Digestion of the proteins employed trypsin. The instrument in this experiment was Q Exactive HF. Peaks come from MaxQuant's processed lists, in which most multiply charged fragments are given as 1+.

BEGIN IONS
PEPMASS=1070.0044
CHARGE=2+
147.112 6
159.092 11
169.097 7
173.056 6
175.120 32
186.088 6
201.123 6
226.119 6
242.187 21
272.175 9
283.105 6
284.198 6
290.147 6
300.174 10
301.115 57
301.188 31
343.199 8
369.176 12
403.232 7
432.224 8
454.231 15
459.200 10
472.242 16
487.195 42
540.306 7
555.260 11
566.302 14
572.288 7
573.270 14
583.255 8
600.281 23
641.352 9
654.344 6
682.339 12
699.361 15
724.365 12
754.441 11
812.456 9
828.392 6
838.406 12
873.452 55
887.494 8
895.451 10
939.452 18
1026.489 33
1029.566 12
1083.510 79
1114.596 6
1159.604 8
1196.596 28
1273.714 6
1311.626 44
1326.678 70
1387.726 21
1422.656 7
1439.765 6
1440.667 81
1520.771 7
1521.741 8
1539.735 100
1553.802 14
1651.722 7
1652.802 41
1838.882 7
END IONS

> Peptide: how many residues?
The peptide is 19 residues long.

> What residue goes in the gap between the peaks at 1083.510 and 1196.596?
It works out to 113.086, which fits leucine or isoleucine (L/I) (residue mass 113.084).

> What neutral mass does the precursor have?
Taking the proton mass 1.00728 off the m/z and then multiplying by 2 gives 2137.994 Da.

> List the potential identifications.
DGQWIVEDLGSTNGTYLDR (confidence 99%)

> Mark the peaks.
175.120 -> y1, 290.147 -> y2, 403.232 -> y3, 724.365 -> y6, 838.406 -> y7, 939.452 -> y8, 1026.489 -> y9, 1083.510 -> y10, 1196.596 -> y11, 1311.626 -> y12, 1440.667 -> y13, 1539.735 -> y14, 173.056 -> b2, 301.115 -> b3, 487.195 -> b4, 600.281 -> b5, 828.392 -> b7, 1422.656 -> y13-H2O, 283.105 -> b3-H2O, 583.255 -> b5-NH3, 459.200 -> a4, 572.288 -> a5, 186.088 -> int. GQ, 272.175 -> int. WI-CO, 300.174 -> int. WI, 159.092 -> imm W